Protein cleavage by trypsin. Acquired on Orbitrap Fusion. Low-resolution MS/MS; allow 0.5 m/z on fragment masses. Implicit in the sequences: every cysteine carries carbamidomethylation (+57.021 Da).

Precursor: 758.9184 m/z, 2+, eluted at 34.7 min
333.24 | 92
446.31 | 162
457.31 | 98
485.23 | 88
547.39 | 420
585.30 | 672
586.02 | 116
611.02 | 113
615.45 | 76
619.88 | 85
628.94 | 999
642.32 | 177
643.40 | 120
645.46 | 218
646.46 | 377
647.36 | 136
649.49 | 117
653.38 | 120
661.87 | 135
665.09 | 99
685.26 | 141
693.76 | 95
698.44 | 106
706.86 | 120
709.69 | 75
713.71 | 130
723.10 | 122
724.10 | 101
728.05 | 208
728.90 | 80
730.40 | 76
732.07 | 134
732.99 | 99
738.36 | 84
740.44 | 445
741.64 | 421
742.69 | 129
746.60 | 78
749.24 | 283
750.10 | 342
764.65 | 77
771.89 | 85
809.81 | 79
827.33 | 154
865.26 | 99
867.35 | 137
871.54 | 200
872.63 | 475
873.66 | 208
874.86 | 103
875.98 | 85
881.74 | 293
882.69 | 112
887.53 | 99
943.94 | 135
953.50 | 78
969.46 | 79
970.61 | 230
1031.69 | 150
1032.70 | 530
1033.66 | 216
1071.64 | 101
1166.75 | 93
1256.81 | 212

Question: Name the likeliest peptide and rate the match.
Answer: {"FLSHCLLVTLASR": "99%"}

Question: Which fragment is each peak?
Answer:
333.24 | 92 [y3+]
446.31 | 162 [y4+]
457.31 | 98 [a4+]
485.23 | 88 [b4+]
547.39 | 420 [y5+]
585.30 | 672 [y10++]
586.02 | 116 [unknown]
611.02 | 113 [unknown]
615.45 | 76 [unknown]
619.88 | 85 [unknown]
628.94 | 999 [y11++]
642.32 | 177 [unknown]
643.40 | 120 [unknown]
645.46 | 218 [b5+]
646.46 | 377 [y6+]
647.36 | 136 [y6+ isotope]
649.49 | 117 [unknown]
653.38 | 120 [unknown]
661.87 | 135 [unknown]
665.09 | 99 [unknown]
685.26 | 141 [unknown]
693.76 | 95 [unknown]
698.44 | 106 [unknown]
706.86 | 120 [unknown]
709.69 | 75 [unknown]
713.71 | 130 [unknown]
723.10 | 122 [unknown]
724.10 | 101 [unknown]
728.05 | 208 [unknown]
728.90 | 80 [unknown]
730.40 | 76 [a6+]
732.07 | 134 [unknown]
732.99 | 99 [unknown]
738.36 | 84 [unknown]
740.44 | 445 [b6-H2O+]
741.64 | 421 [unknown]
742.69 | 129 [unknown]
746.60 | 78 [unknown]
749.24 | 283 [unknown]
750.10 | 342 [prec-H2O++]
764.65 | 77 [unknown]
771.89 | 85 [unknown]
809.81 | 79 [unknown]
827.33 | 154 [unknown]
865.26 | 99 [unknown]
867.35 | 137 [unknown]
871.54 | 200 [b7+]
872.63 | 475 [y8+]
873.66 | 208 [y8+ isotope]
874.86 | 103 [unknown]
875.98 | 85 [unknown]
881.74 | 293 [unknown]
882.69 | 112 [unknown]
887.53 | 99 [unknown]
943.94 | 135 [unknown]
953.50 | 78 [b8-NH3+]
969.46 | 79 [unknown]
970.61 | 230 [b8+]
1031.69 | 150 [unknown]
1032.70 | 530 [y9+]
1033.66 | 216 [y9+ isotope]
1071.64 | 101 [b9+]
1166.75 | 93 [b10-H2O+]
1256.81 | 212 [y11+]